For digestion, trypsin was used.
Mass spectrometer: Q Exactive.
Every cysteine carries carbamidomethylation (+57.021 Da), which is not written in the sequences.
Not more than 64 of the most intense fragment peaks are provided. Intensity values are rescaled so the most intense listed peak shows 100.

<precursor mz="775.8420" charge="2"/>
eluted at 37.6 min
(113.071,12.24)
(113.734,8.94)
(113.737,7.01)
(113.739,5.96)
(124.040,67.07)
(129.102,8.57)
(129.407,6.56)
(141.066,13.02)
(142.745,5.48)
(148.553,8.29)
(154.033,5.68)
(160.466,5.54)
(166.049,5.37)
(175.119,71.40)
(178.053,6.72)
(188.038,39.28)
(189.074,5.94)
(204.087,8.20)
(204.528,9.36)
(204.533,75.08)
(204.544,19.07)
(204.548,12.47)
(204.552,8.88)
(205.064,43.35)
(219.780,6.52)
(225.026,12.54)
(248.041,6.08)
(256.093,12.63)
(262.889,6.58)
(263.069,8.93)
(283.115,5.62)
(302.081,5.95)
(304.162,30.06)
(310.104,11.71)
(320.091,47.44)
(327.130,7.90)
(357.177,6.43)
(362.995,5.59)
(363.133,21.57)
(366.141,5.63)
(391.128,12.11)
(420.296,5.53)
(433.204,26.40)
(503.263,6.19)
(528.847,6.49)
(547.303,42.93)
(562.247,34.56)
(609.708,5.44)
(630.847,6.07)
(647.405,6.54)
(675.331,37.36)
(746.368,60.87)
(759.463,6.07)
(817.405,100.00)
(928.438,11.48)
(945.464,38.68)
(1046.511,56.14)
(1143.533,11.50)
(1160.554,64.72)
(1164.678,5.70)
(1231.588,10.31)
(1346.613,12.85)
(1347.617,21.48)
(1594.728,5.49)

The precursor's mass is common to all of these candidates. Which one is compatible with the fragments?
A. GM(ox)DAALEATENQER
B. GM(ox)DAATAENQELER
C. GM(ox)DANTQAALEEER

GM(ox)DANTQAALEEER, listed as C. b and y ion matches: 8 for A, 8 for B and 15 for C.

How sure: 99%
Explained peaks:
b2-CH4SO: 141.07
y1: 175.12
b2: 205.06
b3-CH4SO: 256.09
int. M(ox)D: 263.07
b3-H2O: 302.08
y2: 304.16
b3: 320.09
b4-CH4SO: 327.13
a4: 363.13
b4: 391.13
y3: 433.20
y4: 562.25
y5: 675.33
y6: 746.37
y7: 817.41
y8-NH3: 928.44
y8: 945.46
y9: 1046.51
y10-NH3: 1143.53
y10: 1160.55
y11: 1231.59
y12: 1346.61